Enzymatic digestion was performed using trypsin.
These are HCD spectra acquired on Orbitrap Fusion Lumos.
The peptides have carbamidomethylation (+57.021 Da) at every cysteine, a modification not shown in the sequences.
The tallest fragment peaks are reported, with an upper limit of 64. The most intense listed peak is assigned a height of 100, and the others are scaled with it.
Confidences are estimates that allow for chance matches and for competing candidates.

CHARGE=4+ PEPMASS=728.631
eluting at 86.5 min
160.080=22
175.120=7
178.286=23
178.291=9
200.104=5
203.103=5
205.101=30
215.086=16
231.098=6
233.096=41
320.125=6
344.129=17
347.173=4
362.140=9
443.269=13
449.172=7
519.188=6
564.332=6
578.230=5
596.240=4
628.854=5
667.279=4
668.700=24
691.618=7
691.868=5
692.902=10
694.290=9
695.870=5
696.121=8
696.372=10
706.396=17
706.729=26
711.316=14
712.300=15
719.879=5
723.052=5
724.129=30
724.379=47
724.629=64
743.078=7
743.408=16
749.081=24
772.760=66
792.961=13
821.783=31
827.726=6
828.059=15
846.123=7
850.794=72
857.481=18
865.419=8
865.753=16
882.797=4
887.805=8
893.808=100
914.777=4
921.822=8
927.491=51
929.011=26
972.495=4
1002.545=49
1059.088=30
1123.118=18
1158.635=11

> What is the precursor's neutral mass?
2910.495 Da. Working: subtract the proton mass 1.00728 from the m/z, then multiply by 4.

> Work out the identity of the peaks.
y1 +R = 175.120, y8++ = 443.269, y10++ +IE = 564.332, y11++ +E = 628.854, y12++ +K = 692.902, y14++ +SL = 792.961, y15++ +E = 857.481, y16++ +E[+14.0157] = 929.011, y17++ +F = 1002.545, y17+++ = 668.700, y18++ +L = 1059.088, y18+++ = 706.396, y19++ +Q = 1123.118, y19+++ = 749.081, y20++ +A = 1158.635, y20+++ = 772.760, y21+++ +F = 821.783, y22+++ +S = 850.794, y23+++ +E = 893.808, y24+++ +T = 927.491, y24++++ = 695.870, b2 +MT = 233.096, b3 +E = 362.140, b4 +S = 449.172, b5 +F = 596.240, b6 +A = 667.279, b2-H2O = 215.086, b3-H2O = 344.129, b5-H2O = 578.230, a2 = 205.101, precursor-H2O++++ = 724.129, precursor-NH3++++ = 724.379, int AQ = 200.104, int TE-CO = 203.103, int TE = 231.098, int FAQ = 347.173, y24++++ isotope = 696.121, y24++++ 2nd isotope = 696.372, y18+++ isotope = 706.729, precursor-NH3++++ isotope = 724.629

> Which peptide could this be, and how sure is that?
MTESFAQLFE[+14.0157]ESLKEIETRPGSIVR (prob. 85%)